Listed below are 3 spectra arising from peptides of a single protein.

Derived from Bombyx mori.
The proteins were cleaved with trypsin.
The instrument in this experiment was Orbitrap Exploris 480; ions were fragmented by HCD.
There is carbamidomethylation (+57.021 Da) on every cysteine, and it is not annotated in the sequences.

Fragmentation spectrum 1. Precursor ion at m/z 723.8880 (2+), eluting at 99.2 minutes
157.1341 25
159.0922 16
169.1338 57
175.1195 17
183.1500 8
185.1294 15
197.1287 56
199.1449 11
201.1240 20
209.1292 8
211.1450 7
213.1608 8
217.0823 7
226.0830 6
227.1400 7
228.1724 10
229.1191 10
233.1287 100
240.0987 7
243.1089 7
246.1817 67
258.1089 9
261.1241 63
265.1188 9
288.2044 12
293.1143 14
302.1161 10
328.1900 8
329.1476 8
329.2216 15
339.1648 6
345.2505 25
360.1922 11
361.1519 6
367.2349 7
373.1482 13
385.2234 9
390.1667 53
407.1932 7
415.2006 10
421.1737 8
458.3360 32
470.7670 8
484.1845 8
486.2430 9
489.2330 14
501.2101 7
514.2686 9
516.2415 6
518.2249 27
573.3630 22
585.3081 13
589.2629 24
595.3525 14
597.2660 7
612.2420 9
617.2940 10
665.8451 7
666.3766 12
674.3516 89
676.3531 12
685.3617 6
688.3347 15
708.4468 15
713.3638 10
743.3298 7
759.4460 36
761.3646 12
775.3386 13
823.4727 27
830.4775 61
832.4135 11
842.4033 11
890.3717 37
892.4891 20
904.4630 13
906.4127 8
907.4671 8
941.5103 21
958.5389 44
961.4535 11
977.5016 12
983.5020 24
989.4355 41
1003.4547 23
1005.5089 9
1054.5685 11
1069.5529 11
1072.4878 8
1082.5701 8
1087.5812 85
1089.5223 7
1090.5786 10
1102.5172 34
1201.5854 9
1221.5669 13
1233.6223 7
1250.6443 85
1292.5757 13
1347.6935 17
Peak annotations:
* 246.1817 = y2
* 345.2505 = y3
* 458.3360 = y4
* 573.3630 = y5
* 759.4460 = y6
* 830.4775 = y7
* 958.5389 = y8
* 1087.5812 = y9
* 1250.6443 = y10
* 1347.6935 = y11
* 674.3516 = y11^2
* 197.1287 = b2
* 360.1922 = b3
* 489.2330 = b4
* 617.2940 = b5
* 688.3347 = b6
* 989.4355 = b8
* 1102.5172 = b9
* 1201.5854 = b10
* 228.1724 = y2-18
* 941.5103 = y8-17
* 470.7670 = y8-18^2
* 1233.6223 = y10-17
* 665.8451 = y11-17^2
* 169.1338 = a2
* 199.1449 = int. VV
* 201.1240 = int. DL-28
* 213.1608 = int. LV
* 229.1191 = int. DL
* 233.1287 = int. PY-28
* 240.0987 = int. EQ-18
* 258.1089 = int. EQ
* 261.1241 = int. PY
* 265.1188 = int. YE-28
* 293.1143 = int. YE
* 302.1161 = int. WD
* 328.1900 = int. DLV
* 329.1476 = int. EQA
* 373.1482 = int. AWD
* 390.1667 = int. PYE
* 415.2006 = int. WDL
* 421.1737 = int. YEQ
* 501.2101 = int. QAWD
* 514.2686 = int. WDLV
* 518.2249 = int. PYEQ
* 589.2629 = int. PYEQA
* 775.3386 = int. PYEQAW
* 159.0922 = W immonium
First choice: VPYEQAWDLVVK
Reliability: 99%

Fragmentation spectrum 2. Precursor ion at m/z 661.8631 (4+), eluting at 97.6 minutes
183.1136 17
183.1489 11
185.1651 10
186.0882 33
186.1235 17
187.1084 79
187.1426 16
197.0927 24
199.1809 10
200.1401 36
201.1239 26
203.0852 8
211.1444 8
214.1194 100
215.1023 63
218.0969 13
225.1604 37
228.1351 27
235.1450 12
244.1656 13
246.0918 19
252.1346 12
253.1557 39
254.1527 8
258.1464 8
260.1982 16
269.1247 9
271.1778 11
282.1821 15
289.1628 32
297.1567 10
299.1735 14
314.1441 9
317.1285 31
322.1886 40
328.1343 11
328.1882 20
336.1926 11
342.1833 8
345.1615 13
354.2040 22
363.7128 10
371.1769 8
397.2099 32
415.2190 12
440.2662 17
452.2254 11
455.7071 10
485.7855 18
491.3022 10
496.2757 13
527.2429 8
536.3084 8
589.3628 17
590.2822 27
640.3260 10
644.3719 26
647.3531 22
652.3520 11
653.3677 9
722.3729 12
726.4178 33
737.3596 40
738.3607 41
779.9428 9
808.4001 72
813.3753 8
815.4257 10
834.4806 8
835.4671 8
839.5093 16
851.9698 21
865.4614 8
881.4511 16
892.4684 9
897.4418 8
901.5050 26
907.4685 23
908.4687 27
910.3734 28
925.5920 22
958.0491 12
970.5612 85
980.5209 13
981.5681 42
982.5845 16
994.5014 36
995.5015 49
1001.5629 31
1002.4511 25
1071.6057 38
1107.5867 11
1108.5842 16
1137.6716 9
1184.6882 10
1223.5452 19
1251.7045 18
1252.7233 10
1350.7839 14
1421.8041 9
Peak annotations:
* 260.1982 = y2
* 187.1426 = y3^2
* 589.3628 = y5
* 726.4178 = y6
* 363.7128 = y6^2
* 839.5093 = y7
* 981.5681 = y9
* 1137.6716 = y11
* 1251.7045 = y12
* 1350.7839 = y13
* 1421.8041 = y14
* 779.9428 = y15^2
* 851.9698 = y17^2
* 901.5050 = y18^2
* 958.0491 = y19^2
* 1001.5629 = y20^2
* 214.1194 = b2
* 345.1615 = b3
* 197.0927 = b2-17
* 328.1343 = b3-17
* 186.1235 = a2
* 228.1351 = int. GVA
* 299.1735 = int. ANL
* 317.1285 = int. NMA
* 322.1886 = int. AIH
First choice: VNMANLSIVGSHAVNGVAAIHSEILK
Reliability: 99%
Likely interfering peptide: DVLSVAFSVDNR (2+), giving b2 215.1023, y2 289.1628, b3 328.1882, b4 415.2190, y6 737.3596, y7 808.4001, y8 907.4685, y9 994.5014, y10 1107.5867

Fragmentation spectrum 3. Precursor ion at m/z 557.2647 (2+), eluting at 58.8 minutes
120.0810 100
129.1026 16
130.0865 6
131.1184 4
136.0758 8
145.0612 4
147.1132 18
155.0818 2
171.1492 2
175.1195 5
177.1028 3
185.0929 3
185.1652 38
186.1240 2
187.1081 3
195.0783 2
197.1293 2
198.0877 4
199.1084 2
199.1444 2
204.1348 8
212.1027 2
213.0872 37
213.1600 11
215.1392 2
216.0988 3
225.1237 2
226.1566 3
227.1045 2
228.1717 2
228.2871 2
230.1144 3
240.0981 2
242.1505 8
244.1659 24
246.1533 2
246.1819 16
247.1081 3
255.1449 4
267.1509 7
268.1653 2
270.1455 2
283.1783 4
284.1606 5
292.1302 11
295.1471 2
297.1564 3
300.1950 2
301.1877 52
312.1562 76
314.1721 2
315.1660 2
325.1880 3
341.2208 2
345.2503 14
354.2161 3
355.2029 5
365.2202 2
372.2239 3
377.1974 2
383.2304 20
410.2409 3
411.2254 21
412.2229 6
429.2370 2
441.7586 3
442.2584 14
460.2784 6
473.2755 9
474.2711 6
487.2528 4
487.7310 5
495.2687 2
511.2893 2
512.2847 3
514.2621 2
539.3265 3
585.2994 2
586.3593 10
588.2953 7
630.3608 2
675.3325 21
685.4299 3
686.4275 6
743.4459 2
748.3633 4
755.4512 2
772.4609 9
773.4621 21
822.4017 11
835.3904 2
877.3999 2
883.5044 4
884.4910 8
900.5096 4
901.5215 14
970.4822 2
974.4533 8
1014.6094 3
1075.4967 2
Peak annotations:
* 147.1132 = y1
* 204.1348 = y2
* 301.1877 = y3
* 487.2528 = y5
* 588.2953 = y6
* 675.3325 = y7
* 822.4017 = y8
* 145.0612 = b2
* 292.1302 = b3
* 129.1026 = y1-18
* 130.0865 = y1-17
* 186.1240 = y2-18
* 187.1081 = y2-17
* 283.1783 = y3-18
* 284.1606 = y3-17
* 412.2229 = y4-18
* 120.0810 = F immonium
First choice: SGFFSTGEPGK
Reliability: 99%
Likely interfering peptide: VLQSVLTQPK (2+), giving b2 213.1600, y2 244.1659, b3 341.2208, y3 372.2239, y4 473.2755, y5 586.3593, y6 685.4299, y7 772.4609

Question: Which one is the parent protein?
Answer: Alpha-1,4 glucan phosphorylase (100144545, B2CMB5).

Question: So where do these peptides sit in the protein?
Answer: VPYEQAWDLVVK (359-370), VNMANLSIVGSHAVNGVAAIHSEILK (439-464), SGFFSTGEPGK (747-757).

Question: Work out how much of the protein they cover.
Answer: The sequence coverage is 49 of 841 residues, equal to 6%.